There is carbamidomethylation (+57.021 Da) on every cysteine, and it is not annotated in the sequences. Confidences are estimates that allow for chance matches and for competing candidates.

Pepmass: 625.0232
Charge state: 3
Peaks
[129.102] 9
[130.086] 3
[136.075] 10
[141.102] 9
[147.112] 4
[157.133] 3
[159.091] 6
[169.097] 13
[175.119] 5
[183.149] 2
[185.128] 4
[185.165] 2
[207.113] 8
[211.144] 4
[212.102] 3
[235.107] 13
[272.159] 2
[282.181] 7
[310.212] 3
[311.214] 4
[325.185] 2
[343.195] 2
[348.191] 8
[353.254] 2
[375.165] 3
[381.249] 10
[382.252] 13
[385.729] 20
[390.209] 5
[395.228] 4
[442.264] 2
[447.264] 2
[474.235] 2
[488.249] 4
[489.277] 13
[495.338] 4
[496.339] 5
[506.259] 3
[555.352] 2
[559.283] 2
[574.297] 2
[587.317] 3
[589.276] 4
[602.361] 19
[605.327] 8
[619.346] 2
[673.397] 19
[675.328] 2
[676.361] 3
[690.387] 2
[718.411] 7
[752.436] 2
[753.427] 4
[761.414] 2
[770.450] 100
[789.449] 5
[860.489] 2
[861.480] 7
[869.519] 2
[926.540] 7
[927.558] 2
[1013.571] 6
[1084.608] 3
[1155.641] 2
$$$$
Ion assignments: y1 +R = 175.119, y3 +QS = 390.209, y4 +V = 489.277, y5 +L = 602.361, y6 +A = 673.397, y7 +P = 770.450, y7++ = 385.729, y8 +V = 869.519, y9 +G = 926.540, y10 +S = 1013.571, y11 +A = 1084.608, y12 +A = 1155.641, b2 +YA = 235.107, b3 +L = 348.191, b4 +V = 447.264, b6 +SA = 605.327, b7 +I = 718.411, b8 +A = 789.449, b9 +A = 860.489, y7-H2O = 752.436, y7-NH3 = 753.427, b6-H2O = 587.317, a2 = 207.113, precursor-NH3+++ = 619.346, PA-CO internal = 141.102, AL-CO internal = 157.133, PA internal = 169.097, AL internal = 185.128, SAI internal = 272.159, PAL internal = 282.181, GVPA internal = 325.185, SAIA internal = 343.195, VPAL internal = 381.249, imm. Y = 136.075
Proposed peptide: YALVSAIAASGVPALVQSR
ID confidence: 0.99
Chemical formula: C84H141N23O25 | Mass error: +0.5 ppm | Explained intensity: 75% | Backbone bonds with an ion: 15 of 18 | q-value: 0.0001 | Organism: Aedes aegypti | Precursor neutral mass: 1872.048 Da | Order not shown by the fragments: Y1-A2, S5-A6, Q17-S18

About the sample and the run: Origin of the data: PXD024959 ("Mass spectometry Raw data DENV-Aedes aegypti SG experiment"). Species in the dataset: Aedes aegypti and Dengue virus. Digest: trypsin.